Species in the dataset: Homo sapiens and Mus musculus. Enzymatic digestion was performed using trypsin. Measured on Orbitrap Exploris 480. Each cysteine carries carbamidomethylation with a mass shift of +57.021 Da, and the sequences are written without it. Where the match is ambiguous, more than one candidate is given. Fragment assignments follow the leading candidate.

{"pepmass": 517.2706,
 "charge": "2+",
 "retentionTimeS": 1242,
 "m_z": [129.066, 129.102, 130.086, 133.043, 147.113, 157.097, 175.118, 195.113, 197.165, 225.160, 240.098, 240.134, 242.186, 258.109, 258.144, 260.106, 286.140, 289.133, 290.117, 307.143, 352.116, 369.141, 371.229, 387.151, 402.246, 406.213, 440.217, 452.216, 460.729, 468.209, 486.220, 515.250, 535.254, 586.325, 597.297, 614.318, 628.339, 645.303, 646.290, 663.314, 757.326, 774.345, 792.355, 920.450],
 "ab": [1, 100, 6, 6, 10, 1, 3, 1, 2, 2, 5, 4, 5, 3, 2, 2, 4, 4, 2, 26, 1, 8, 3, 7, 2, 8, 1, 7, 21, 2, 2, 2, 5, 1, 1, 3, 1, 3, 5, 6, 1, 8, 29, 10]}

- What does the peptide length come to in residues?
  The peptide is 8 residues long.

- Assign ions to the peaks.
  {"y1": 147.113, "y2": 307.143, "y3": 406.213, "y4": 535.254, "y5": 663.314, "y6": 792.355, "y7": 920.450, "y7(2+)": 460.729, "b2": 242.186, "b3": 371.229, "y1-H2O": 129.102, "y1-NH3": 130.086, "y2-H2O": 289.133, "y2-NH3": 290.117, "y5-H2O": 645.303, "y5-NH3": 646.290, "y6-H2O": 774.345, "y7-NH3(2+)": 452.216, "b2-NH3": 225.160, "internal EQ-H2O": 240.098, "internal KE-H2O": 240.134, "internal EQ": 258.109, "internal KE": 258.144, "internal VC": 260.106, "internal EQE-H2O": 369.141, "internal EQE": 387.151, "internal EQEV": 486.220, "internal KEQE": 515.250, "immonium C(cam)": 133.043}

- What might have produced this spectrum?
  IKEQEVCK - 99%